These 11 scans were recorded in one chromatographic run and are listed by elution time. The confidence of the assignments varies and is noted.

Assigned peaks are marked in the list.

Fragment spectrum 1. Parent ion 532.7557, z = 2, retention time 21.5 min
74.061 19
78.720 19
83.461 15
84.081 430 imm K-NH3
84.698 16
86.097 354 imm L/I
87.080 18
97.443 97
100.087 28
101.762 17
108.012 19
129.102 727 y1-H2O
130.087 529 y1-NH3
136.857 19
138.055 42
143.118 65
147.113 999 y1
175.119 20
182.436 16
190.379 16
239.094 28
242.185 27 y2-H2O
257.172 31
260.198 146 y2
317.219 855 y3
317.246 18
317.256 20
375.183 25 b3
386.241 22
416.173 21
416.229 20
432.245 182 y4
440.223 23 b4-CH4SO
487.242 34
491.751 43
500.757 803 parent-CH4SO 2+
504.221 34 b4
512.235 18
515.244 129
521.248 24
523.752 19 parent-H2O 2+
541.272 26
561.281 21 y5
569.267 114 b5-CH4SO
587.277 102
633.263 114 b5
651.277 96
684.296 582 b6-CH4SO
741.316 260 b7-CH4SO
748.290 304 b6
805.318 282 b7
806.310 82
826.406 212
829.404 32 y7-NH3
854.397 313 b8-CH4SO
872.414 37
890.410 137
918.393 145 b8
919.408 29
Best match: AM(+15.99)REEN(+0.98)GLK
Conf.: very high

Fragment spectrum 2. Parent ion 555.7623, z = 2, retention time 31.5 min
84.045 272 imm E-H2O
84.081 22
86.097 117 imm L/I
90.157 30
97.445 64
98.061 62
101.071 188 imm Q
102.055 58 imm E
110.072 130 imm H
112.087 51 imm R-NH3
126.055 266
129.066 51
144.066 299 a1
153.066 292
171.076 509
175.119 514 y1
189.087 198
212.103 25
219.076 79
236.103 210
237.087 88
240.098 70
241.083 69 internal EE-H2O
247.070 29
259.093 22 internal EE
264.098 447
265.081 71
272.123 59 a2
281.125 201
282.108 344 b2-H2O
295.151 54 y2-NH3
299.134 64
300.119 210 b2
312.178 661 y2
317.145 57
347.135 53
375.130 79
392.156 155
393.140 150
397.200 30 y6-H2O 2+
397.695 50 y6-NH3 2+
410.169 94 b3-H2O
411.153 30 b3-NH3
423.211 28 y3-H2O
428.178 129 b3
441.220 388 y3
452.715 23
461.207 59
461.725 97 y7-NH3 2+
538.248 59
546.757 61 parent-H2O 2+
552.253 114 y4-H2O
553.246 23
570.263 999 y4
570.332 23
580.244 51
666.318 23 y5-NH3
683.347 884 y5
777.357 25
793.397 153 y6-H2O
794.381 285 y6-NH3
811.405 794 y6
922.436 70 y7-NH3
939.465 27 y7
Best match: (+42.01)-EQQIEEHR
Conf.: high

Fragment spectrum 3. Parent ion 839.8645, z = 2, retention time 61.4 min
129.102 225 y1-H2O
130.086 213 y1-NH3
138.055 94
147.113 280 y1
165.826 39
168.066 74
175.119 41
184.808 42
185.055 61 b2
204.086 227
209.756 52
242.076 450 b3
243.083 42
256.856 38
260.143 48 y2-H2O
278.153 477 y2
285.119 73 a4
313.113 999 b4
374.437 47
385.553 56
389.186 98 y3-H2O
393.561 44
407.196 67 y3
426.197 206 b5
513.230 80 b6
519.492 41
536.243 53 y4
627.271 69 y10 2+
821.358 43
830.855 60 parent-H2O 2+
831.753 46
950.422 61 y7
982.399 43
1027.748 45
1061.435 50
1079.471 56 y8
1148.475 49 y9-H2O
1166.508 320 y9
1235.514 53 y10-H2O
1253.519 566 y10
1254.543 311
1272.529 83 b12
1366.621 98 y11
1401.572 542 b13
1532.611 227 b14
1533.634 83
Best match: SN(-17.03)GALSSEEREEEMK
Conf.: moderate

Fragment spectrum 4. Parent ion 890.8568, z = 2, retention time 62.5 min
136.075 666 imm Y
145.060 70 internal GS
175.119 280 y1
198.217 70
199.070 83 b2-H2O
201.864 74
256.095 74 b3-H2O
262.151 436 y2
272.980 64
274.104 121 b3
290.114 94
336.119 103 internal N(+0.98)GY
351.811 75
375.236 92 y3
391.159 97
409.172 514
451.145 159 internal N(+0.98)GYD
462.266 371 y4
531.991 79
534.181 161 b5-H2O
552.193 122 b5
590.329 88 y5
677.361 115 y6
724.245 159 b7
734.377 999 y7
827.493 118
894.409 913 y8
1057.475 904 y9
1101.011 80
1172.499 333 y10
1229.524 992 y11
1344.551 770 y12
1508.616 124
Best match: TN(+0.98)GYDGDYC(+57.02)GSQSLSR
Conf.: very high

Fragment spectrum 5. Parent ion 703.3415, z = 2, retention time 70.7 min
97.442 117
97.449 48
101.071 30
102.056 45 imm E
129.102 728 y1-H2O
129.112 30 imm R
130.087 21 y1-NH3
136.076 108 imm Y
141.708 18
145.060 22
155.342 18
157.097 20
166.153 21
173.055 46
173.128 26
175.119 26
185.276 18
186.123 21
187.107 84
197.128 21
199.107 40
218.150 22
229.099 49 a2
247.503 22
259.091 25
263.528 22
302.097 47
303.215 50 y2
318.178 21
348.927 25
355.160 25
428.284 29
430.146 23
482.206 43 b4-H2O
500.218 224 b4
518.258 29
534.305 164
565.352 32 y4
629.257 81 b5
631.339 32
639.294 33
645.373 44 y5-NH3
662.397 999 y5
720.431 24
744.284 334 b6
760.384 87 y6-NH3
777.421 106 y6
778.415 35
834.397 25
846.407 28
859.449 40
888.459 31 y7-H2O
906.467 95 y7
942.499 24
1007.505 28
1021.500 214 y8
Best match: C(+39.99)LKDEDPYVRK
Conf.: moderate

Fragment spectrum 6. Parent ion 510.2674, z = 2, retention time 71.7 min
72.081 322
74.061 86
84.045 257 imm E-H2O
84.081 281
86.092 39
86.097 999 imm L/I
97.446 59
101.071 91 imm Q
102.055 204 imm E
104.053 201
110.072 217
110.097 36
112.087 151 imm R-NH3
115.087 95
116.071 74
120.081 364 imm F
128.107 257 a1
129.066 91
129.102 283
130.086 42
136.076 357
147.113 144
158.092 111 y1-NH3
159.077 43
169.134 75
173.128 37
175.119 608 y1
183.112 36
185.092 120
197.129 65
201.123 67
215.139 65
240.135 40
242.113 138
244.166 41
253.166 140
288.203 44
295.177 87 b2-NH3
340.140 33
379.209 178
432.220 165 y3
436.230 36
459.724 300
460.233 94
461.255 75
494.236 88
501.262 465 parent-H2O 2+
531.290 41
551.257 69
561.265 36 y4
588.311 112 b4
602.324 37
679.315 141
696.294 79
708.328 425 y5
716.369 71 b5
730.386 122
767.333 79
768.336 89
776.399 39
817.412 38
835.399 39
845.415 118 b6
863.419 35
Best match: (+42.01)-LRFEQER
Conf.: moderate

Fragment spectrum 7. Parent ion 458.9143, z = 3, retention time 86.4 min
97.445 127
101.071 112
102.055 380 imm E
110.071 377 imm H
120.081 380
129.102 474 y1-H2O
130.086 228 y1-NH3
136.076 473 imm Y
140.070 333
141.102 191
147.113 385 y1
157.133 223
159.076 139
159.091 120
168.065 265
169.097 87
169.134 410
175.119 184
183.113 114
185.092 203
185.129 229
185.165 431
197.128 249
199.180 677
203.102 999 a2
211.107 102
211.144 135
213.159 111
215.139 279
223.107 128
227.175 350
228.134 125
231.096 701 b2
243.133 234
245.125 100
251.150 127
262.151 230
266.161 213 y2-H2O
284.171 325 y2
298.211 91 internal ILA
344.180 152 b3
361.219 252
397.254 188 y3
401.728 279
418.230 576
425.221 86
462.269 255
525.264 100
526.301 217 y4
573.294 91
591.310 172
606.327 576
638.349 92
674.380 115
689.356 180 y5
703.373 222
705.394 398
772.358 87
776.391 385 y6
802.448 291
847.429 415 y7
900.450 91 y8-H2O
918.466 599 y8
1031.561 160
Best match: TQ(+0.98)ILAASYELHK
Conf.: very high

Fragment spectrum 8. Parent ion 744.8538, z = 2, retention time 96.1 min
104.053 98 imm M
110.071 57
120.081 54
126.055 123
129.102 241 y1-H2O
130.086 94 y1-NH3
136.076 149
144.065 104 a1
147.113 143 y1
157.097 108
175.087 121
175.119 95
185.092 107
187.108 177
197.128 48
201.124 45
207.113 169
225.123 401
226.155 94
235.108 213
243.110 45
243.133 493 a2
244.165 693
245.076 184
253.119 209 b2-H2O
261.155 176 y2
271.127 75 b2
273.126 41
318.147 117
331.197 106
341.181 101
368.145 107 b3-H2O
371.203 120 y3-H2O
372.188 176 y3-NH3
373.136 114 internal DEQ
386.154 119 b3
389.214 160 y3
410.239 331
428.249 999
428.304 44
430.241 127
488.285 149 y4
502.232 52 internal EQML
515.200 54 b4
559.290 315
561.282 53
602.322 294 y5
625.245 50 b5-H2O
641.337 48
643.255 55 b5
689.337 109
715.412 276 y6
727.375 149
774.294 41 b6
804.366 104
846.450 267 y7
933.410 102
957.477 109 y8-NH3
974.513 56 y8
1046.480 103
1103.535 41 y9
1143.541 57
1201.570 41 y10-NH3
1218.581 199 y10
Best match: (+42.01)-EVDEQMLNVQNK
Conf.: moderate

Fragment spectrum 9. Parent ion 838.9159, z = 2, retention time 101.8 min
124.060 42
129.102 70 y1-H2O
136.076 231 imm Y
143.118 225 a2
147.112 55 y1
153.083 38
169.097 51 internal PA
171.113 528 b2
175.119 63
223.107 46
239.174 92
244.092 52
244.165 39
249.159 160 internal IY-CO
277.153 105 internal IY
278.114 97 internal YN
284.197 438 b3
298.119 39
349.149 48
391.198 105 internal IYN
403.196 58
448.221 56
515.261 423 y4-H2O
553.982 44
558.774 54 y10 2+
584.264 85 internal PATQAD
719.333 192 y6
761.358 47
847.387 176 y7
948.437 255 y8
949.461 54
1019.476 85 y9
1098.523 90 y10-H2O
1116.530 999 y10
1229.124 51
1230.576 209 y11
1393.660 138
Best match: AVIYNPATQADWT(+27.99)AK
Conf.: high

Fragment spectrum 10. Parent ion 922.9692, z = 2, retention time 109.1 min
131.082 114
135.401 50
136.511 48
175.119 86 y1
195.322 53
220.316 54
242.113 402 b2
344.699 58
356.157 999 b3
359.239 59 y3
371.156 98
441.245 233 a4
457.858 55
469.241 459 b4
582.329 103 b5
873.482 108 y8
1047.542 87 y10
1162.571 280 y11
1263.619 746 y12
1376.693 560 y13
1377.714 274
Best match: (+26.02)-SQNIITDSSSLNAEAIR
Conf.: high

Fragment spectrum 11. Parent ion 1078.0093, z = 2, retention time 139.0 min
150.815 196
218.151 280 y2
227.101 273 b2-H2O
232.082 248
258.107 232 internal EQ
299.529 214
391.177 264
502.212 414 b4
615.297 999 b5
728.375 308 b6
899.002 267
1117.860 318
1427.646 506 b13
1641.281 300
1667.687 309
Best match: (+42.01)-TTEQLIEAVNNGDFEAYAK
Conf.: low

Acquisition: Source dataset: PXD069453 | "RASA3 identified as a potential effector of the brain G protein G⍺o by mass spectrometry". Biological source: Mus musculus. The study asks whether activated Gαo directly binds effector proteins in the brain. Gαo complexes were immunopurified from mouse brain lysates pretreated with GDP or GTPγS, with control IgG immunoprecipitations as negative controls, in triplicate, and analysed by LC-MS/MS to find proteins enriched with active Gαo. Conditions of this sample: material: whole brain lysate immunoprecipitate; treatment: control IgG IP; extract: gel plug in-gel tryptic digest. enzyme=trypsin. The mass spectrometer used was Q Exactive Plus, with HCD as the fragmentation method.